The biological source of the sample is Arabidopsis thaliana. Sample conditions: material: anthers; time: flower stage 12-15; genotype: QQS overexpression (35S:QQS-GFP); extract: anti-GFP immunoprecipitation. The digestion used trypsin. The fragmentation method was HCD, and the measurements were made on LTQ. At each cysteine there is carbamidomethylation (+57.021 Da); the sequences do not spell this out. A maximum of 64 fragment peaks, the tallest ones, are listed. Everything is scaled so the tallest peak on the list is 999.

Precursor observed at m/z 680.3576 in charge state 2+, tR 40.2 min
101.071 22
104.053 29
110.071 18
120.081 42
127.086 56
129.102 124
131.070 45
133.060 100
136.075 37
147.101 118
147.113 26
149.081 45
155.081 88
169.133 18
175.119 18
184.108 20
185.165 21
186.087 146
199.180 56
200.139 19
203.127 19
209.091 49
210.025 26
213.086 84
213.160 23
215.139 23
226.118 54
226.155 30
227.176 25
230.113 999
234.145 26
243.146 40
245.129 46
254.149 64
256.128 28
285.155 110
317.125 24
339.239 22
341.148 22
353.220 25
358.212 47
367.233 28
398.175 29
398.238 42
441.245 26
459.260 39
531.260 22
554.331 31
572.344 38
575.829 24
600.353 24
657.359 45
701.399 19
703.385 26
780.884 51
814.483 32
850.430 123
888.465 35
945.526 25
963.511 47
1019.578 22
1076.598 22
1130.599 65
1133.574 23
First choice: NKPFITLMGQPN
Conf.: 99%
Modified residues: none; Formula: C61H98N16O17S; Share of listed intensity explained: 54%; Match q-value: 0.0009; Measured neutral mass: 1358.701 Da; Peptide ends: one end was not made by the enzyme; Residues the ladder does not order: N1-K2, P3-I5, G9-Q10
Fragment ions:
101.071 22 imm. Q
104.053 29 imm. M
110.071 18 unknown
120.081 42 imm. F
127.086 56 unknown
129.102 124 unknown
131.070 45 unknown
133.060 100 y_1
136.075 37 unknown
147.101 118 unknown
147.113 26 unknown
149.081 45 unknown
155.081 88 unknown
169.133 18 unknown
175.119 18 unknown
184.108 20 unknown
185.165 21 unknown
186.087 146 internal GQ
199.180 56 unknown
200.139 19 unknown
203.127 19 unknown
209.091 49 unknown
210.025 26 unknown
213.086 84 y_2-NH3
213.160 23 unknown
215.139 23 internal IT
226.118 54 b_2-NH3
226.155 30 internal KP
227.176 25 unknown
230.113 999 y_2
234.145 26 unknown
243.146 40 b_2
245.129 46 internal PF
254.149 64 unknown
256.128 28 unknown
285.155 110 unknown
317.125 24 unknown
339.239 22 unknown
341.148 22 y_3-NH3
353.220 25 unknown
358.212 47 internal PFI
367.233 28 unknown
398.175 29 y_4-NH3
398.238 42 unknown
441.245 26 unknown
459.260 39 internal PFIT
531.260 22 unknown
554.331 31 unknown
572.344 38 internal PFITL
575.829 24 unknown
600.353 24 b_5
657.359 45 unknown
701.399 19 b_6
703.385 26 internal PFITLM
780.884 51 unknown
814.483 32 b_7
850.430 123 unknown
888.465 35 unknown
945.526 25 b_8
963.511 47 unknown
1019.578 22 unknown
1076.598 22 unknown
1130.599 65 b_10
1133.574 23 unknown